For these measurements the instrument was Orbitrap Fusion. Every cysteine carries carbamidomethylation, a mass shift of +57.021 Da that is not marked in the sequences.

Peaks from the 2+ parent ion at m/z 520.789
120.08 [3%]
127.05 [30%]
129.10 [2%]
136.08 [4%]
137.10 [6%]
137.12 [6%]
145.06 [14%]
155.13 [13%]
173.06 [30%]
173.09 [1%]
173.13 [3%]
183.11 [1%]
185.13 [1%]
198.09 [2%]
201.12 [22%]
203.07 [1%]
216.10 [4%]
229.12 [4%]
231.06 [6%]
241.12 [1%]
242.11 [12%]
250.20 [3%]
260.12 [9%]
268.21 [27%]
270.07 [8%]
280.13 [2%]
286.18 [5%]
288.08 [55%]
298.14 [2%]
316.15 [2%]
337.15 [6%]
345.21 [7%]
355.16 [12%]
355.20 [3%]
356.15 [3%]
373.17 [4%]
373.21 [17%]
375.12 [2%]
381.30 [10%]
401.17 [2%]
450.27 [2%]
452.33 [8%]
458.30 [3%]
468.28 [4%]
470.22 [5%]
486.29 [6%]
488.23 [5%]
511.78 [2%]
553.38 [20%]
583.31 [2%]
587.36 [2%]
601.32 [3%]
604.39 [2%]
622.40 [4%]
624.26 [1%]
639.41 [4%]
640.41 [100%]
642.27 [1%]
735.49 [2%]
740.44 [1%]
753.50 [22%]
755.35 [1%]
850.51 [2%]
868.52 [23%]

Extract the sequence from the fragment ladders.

The precursor at m/z 520.789, charge 2+, has a neutral mass of 1039.563 Da.

y series read C-terminus first; origin at water plus a proton (19.018):
y1 155.13: +136.11 = K(+8.01)
y2 268.21: +113.08 = L/I
y3 381.30: +113.09 = L/I
y4 452.33: +71.03 = A
y5 553.38: +101.05 = T
y6 640.41: +87.03 = S
y7 753.50: +113.09 = L/I
y8 868.52: +115.02 = D
End of the y ladder to MH+: 172.05 = a gap consistent with D + G

The b series goes from the N-terminus, and its starting value is a proton (1.007):
b2 173.06: +172.05 = a gap consistent with D + G
b3 288.08: +115.02 = D
b4 401.17: +113.09 = L/I

That gives [172.05 Da]DLSTALLK[Label:13C(6)15N(2)]; these steps do not settle the rest. L stands for leucine or isoleucine, which have the same mass.

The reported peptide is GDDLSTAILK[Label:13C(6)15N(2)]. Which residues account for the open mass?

GD accounts for the 172.05 gap (calc. 172.048).
Its calculated mass is 1039.564 Da, and the precursor gives 1039.563.

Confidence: 99%
Marked peaks:
y1+ +K[Label:13C(6)15N(2)]: 155.13
y2+ +L: 268.21
y3+ +I: 381.30
y4+ +A: 452.33
y5+ +T: 553.38
y6+ +S: 640.41
y7+ +L: 753.50
y8+ +D: 868.52
b2+ +GD: 173.06
b3+ +D: 288.08
b4+ +L: 401.17
y1-H2O+: 137.12
y2-H2O+: 250.20
y6-H2O+: 622.40
y7-H2O+: 735.49
y8-H2O+: 850.51
b3-H2O+: 270.07
b7-H2O+: 642.27
b8-H2O+: 755.35
a2+: 145.06
a4+: 373.17
p-H2O++: 511.78
internal TA: 173.09
internal LS-CO: 173.13
internal LS-H2O: 183.11
internal AI: 185.13
internal LS: 201.12
internal DD-CO: 203.07
internal DL: 229.12
internal DD: 231.06
internal STA-H2O: 242.11
internal STA: 260.12
internal TAI: 286.18
internal DLS-H2O: 298.14
internal DLS: 316.15
internal LSTA: 373.21